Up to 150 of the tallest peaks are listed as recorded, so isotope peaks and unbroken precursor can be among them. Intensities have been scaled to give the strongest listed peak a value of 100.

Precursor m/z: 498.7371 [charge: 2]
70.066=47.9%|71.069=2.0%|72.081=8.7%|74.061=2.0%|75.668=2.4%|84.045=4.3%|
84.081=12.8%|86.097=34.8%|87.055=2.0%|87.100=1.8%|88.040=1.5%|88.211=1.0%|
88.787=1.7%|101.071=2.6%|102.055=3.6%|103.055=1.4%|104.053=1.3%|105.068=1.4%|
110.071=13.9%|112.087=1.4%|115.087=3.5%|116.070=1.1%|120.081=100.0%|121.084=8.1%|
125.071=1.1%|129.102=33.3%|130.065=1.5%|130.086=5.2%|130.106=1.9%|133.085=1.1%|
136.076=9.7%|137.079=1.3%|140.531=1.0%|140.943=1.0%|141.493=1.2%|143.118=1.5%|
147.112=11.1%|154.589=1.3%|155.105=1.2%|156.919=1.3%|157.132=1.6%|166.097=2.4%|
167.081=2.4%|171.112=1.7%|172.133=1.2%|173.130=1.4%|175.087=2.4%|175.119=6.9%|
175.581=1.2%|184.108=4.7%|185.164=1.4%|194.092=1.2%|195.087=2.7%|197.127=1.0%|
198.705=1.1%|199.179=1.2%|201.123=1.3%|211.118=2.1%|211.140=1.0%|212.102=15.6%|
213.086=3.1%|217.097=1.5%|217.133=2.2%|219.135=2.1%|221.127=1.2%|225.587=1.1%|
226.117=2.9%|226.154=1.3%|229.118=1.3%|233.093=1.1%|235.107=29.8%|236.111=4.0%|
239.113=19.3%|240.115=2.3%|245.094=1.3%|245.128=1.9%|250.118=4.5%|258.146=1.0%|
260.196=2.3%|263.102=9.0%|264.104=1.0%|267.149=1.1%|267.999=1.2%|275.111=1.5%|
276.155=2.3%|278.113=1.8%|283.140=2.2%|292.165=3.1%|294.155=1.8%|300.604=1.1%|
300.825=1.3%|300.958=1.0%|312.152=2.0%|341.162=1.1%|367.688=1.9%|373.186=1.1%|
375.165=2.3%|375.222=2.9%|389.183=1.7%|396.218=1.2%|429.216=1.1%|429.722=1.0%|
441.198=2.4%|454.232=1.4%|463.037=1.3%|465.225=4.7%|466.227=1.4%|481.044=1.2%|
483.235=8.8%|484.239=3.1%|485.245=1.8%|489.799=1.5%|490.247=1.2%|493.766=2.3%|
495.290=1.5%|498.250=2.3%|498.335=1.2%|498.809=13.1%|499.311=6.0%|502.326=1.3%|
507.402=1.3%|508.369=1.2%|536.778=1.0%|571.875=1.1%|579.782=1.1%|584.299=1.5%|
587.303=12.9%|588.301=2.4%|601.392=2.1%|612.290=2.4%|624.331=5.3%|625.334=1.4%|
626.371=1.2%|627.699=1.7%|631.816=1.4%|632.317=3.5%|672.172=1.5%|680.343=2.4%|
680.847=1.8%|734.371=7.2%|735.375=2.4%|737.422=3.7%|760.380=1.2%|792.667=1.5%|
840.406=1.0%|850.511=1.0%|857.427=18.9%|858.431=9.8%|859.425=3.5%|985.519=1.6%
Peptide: DFFPDVEK (high)
PTMs: none | Elemental formula: C47H65N9O15 | Monoisotopic mass: 995.4600 Da | Intensity explained: 50% | Protein: Splicing factor ESS-2 homolog (ESS2, Q96DF8) | Position in protein: 54-61 | Protein's organism: Homo sapiens | Precursor neutral mass: 995.460 Da | Order taken from the database: D1-F2
What each peak is:
70.07	P immonium
71.07	P immonium iso1
72.08	V immonium
84.05	E-H2O immonium
84.08	K-NH3 immonium
88.04	a1
102.06	E immonium
120.08	F immonium
121.08	F immonium iso1
129.10	y1-H2O
130.09	y1-NH3
130.11	y1-H2O iso1
147.11	y1
201.12	int(VE-CO)
213.09	int(PD)
217.13	int(FP-CO)
229.12	int(VE)
235.11	a2
236.11	a2 iso1
245.09	b2-H2O
245.13	int(FP)
258.15	y2-H2O
263.10	b2
264.10	b2 iso1
276.16	y2
294.16	y5++
312.15	int(PDV)
367.69	y6++
375.22	y3
441.20	int(PDVE)
490.25	y4
587.30	y5
588.30	y5 iso1
734.37	y6
735.38	y6 iso1

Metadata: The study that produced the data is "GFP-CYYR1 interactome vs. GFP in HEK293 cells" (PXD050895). The sample derives from Homo sapiens. Conditions of this sample: strain: HEK293; material: cell lysate; extract: GFP-Trap affinity pull-down. The protease used was trypsin. The peptide ions were fragmented by HCD; the mass spectrometer was Q Exactive HF-X.